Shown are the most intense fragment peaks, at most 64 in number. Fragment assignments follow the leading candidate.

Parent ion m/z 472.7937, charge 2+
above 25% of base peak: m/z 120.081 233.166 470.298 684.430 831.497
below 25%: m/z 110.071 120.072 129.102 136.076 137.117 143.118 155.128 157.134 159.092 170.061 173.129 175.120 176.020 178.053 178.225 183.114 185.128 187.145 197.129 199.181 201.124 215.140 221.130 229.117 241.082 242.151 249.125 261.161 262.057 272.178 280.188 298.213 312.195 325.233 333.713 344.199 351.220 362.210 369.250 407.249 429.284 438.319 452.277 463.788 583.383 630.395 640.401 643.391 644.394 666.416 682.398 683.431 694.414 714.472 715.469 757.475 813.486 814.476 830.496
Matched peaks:
- y1, 185.128
- y2, 298.213
- y3, 369.250
- y4, 470.298
- y5, 583.383
- y6, 684.430
- y7, 831.497
- b2, 261.161
- b3, 362.210
- y6-18, 666.416
- y6-18^2, 333.713
- y7-18, 813.486
- y7-17, 814.476
- y7-18^2, 407.249
- b3-18, 344.199
- a2, 233.166
- p-18^2, 463.788
- int TL-28, 187.145
- int TL-18, 197.129
- int TL, 215.140
- int FT-28, 221.130
- int FT, 249.125
- Imm-F, 120.081
Peptide: LFTLTALR(+10)
Assignment confidence: 99%
PTMs: a heavy SILAC label on R8
Calculated monoisotopic mass: 943.5730 Da
Share of listed intensity explained: 67%
Cleavages seen: 7 of 7
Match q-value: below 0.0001
From protein: Glutamine--tRNA ligase (QARS1, P47897)
Organism: Homo sapiens
Observed mass: 943.573 Da

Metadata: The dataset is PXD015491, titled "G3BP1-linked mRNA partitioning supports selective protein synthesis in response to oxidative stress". Sample origin: Homo sapiens. Recorded for this sample: strain: PC-3; material: cells; extract: streptavidin pull-down of APEX-biotinylated proteins; silac mix: light empty-vector APEX control and heavy APEX-G3BP1. Digestion protease: trypsin. Mass spectrometer Orbitrap Fusion Lumos, fragmentation HCD.